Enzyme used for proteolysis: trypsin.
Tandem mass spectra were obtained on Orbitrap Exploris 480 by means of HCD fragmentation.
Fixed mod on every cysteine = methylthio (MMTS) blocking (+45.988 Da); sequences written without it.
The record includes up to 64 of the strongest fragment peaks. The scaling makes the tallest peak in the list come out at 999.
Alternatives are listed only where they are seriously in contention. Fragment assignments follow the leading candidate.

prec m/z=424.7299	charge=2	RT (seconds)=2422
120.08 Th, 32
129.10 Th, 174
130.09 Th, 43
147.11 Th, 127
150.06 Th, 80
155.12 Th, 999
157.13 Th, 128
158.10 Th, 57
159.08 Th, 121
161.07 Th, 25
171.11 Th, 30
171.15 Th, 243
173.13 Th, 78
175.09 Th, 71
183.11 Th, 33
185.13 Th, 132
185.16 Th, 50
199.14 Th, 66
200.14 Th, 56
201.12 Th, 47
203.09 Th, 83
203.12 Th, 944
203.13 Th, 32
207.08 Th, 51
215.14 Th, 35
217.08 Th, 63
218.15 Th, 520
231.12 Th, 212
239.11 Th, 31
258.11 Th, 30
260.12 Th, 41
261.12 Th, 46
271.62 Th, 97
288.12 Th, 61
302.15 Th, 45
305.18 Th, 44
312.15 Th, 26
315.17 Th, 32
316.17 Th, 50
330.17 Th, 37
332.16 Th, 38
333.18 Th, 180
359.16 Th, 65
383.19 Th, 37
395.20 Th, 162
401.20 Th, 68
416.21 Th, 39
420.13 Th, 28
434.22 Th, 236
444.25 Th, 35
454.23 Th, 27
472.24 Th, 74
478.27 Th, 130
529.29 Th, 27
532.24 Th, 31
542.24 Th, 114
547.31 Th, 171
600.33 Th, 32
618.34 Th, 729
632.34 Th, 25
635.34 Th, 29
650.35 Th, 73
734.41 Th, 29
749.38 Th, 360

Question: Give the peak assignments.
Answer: 147.11 [y1 +K], 218.15 [y2 +A], 333.18 [y3 +D], 434.22 [y4 +T], 547.31 [y5 +L], 618.34 [y6 +A], 749.38 [y7 +M], 231.12 [b2 +VM], 302.15 [b3 +A], 129.10 [y1-H2O], 130.09 [y1-NH3], 200.14 [y2-H2O], 201.12 [y2-NH3], 315.17 [y3-H2O], 529.29 [y5-H2O], 600.33 [y6-H2O], 203.12 [a2], 416.21 [precursor-NH3++], 157.13 [internal AL-CO], 175.09 [internal MA-CO], 185.13 [internal AL], 203.09 [internal MA], 215.14 [internal LT], 217.08 [internal TD], 288.12 [internal TDA], 312.15 [internal LTD-H2O], 316.17 [internal MAL], 330.17 [internal LTD], 401.20 [internal ALTD]

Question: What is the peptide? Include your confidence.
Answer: VMALTDAK
Confidence in the match: very strong, 99%

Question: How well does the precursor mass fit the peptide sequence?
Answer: Computed m/z 424.7309, giving -2.5 ppm error.

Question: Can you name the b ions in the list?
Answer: b2 and b3.